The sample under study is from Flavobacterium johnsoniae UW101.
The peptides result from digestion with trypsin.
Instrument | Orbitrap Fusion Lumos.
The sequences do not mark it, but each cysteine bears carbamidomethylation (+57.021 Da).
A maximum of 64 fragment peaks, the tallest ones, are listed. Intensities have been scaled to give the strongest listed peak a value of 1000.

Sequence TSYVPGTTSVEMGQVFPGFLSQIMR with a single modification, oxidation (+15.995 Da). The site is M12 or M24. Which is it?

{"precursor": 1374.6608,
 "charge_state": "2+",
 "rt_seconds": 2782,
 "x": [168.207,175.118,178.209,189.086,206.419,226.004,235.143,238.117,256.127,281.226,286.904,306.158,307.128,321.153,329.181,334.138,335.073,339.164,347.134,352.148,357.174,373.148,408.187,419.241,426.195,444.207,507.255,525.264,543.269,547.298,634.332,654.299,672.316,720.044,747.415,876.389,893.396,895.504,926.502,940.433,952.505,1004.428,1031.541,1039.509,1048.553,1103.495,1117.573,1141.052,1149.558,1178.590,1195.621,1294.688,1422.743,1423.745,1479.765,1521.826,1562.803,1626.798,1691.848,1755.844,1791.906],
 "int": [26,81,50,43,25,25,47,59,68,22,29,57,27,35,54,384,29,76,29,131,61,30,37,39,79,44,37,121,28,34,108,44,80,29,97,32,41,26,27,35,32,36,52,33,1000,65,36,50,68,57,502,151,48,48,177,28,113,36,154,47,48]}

M12 accounts for y9 at 1048.553, y10 at 1195.621 and y13 at 1479.765, which M24 cannot do. With the modification at M12, the peptide reads TSYVPGTTSVEM(+15.99)GQVFPGFLSQIMR.

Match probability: 99%
Identified fragments:
m/z 175.118: y1
m/z 306.158: y2
m/z 419.241: y3
m/z 547.298: y4
m/z 634.332: y5
m/z 747.415: y6
m/z 1048.553: y9
m/z 1195.621: y10
m/z 1294.688: y11
m/z 1422.743: y12
m/z 1479.765: y13
m/z 1626.798: y14
m/z 1755.844: y15
m/z 1149.558: y21++
m/z 189.086: b2
m/z 352.148: b3
m/z 1178.590: y10-NH3
m/z 1562.803: y14-CH4SO
m/z 1691.848: y15-CH4SO
m/z 1141.052: y21-NH3++
m/z 334.138: b3-H2O
m/z 238.117: PGT-H2O internal
m/z 256.127: PGT internal
m/z 329.181: LSQ internal
m/z 357.174: PGTT internal
m/z 444.207: PGTTS internal
m/z 1423.745: y12 M+1